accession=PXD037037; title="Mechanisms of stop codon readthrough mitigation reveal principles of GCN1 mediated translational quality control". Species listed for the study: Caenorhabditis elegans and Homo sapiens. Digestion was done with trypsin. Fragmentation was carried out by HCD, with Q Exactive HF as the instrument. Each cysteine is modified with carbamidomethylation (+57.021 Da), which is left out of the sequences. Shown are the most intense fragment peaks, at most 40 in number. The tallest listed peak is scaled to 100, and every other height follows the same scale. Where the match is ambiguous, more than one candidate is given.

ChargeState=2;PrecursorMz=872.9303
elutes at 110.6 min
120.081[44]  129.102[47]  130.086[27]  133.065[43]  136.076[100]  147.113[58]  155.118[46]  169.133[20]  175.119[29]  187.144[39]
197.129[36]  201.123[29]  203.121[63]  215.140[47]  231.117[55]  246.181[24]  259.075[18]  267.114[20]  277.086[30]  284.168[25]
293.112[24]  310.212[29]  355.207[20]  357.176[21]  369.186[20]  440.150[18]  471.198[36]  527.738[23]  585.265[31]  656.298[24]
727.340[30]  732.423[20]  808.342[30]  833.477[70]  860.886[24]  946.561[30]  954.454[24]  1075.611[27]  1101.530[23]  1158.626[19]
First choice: VMYEM(+15.99)EITTATNVVK (0.99)
Calculated mass: 1743.8423 Da
Matched intensity: 40%
From protein: Intermediate filament protein ifa-2 (mua-6, O02365)
Residues: 119-133
Organism: Caenorhabditis elegans
Stretches of unproven order: V1-M2, Y3-M5, T9-V13
Annotated peaks: 129.102 = y(1)-H2O; 130.086 = y(1)-NH3; 136.076 = immonium Y; 147.113 = y(1); 203.121 = a(2); 231.117 = b(2); 246.181 = y(2); 440.150 = internal-YEM(+15.99); 732.423 = y(7); 833.477 = y(8); 946.561 = y(9); 1075.611 = y(10)